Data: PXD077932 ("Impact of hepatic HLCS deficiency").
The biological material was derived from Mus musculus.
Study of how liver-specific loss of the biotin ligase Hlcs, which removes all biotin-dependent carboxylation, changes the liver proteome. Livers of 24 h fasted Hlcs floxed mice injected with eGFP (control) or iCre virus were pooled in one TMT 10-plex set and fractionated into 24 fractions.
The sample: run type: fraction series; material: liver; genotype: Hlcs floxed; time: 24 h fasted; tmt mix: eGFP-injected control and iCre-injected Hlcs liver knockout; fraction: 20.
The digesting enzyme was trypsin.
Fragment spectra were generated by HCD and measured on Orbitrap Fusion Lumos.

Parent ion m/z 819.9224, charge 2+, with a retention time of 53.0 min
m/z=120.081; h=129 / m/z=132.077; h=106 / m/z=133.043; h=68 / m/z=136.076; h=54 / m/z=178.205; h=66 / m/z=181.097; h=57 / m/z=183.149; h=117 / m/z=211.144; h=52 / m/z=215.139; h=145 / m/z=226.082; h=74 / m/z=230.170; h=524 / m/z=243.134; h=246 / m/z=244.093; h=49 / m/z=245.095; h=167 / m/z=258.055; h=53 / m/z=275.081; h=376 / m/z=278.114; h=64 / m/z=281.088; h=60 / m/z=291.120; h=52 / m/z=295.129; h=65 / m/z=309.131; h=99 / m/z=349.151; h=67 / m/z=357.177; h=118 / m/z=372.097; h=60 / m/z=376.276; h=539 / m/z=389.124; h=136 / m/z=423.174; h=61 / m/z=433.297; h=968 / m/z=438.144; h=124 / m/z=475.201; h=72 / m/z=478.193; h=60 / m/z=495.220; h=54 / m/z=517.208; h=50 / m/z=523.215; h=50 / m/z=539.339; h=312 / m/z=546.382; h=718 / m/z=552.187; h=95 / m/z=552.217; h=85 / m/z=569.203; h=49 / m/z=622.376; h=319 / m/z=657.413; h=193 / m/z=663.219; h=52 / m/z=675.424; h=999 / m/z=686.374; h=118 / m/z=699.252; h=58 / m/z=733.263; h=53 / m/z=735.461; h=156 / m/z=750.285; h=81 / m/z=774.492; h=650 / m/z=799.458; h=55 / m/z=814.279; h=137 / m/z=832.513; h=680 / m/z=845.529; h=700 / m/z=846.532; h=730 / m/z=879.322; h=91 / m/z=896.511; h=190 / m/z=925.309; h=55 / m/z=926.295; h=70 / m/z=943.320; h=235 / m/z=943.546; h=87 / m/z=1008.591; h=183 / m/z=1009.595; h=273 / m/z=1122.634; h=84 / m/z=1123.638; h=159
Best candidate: LENC[+57.0215]NYAVELGK[+229.1629] [fair]; else IENC[+57.0215]NYAVELGK[+229.1629] [speculative]
Observed mass: 1637.830 Da
Fragment matches for the first candidate: immonium C(cam) = 133.043, immonium Y = 136.076, a2 = 215.139, int(EN-18) = 226.082, cleaved tag = 230.170, b2 = 243.134, int(EN) = 244.093, int(NC[+57.0215]) = 275.081, int(NY) = 278.114, int(NYA) = 349.151, b3 = 357.177, y1 = 376.276, int(NC[+57.0215]N) = 389.124, y2 = 433.297, int(C[+57.0215]NY) = 438.144, b4 = 517.208, y3 = 546.382, int(NC[+57.0215]NY) = 552.187, y4-18 = 657.413, y4 = 675.424, y5 = 774.492, y6 = 845.529, y6+i = 846.532, y7 = 1008.591, y8 = 1122.634